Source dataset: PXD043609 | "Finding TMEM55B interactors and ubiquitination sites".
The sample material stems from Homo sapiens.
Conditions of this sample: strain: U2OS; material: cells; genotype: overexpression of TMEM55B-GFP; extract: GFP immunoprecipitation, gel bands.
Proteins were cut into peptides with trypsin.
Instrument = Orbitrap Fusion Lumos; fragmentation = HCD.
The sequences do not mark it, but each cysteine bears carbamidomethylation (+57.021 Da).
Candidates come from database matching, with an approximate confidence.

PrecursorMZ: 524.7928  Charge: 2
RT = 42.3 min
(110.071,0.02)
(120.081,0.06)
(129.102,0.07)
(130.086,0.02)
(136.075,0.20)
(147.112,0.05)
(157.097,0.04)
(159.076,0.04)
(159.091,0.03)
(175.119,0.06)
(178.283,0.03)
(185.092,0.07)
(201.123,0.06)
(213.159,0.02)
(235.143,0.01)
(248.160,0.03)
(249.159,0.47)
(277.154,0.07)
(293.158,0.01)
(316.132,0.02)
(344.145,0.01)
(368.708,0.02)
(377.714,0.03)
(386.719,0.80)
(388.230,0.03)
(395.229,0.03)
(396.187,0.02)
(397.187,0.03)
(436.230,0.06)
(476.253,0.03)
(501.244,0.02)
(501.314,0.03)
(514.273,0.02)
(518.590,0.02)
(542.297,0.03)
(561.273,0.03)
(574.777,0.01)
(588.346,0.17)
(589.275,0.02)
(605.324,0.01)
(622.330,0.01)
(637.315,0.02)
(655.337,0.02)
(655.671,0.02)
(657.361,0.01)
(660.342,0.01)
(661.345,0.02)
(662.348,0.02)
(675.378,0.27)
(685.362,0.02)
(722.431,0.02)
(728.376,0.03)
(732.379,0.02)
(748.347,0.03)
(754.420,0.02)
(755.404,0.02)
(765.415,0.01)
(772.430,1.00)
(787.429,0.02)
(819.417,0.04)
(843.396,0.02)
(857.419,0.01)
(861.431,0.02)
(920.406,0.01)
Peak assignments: imm. Y at 136.075, int. PS-CO at 157.097, y_1 at 175.119, int. PS at 185.092, int. SL at 201.123, a_2 at 249.159, b_2 at 277.154, y_7-H2O^2+ at 377.714, y_7^2+ at 386.719, y_3 at 388.230, y_4 at 501.314, y_5 at 588.346, y_6-H2O at 657.361, y_6 at 675.378, y_7-H2O at 754.420, y_7-NH3 at 755.404, y_7 at 772.430
Assignment: YIPSSLNVR - 99%
Molecular formula: C47H77N13O14
Monoisotopic mass: 1047.5713 Da
Backbone bonds with an ion: 6 of 8
Organism: Homo sapiens
Measured neutral mass: 1047.571 Da
Order not fixed by the main ion series: Y1-I2, N7-V8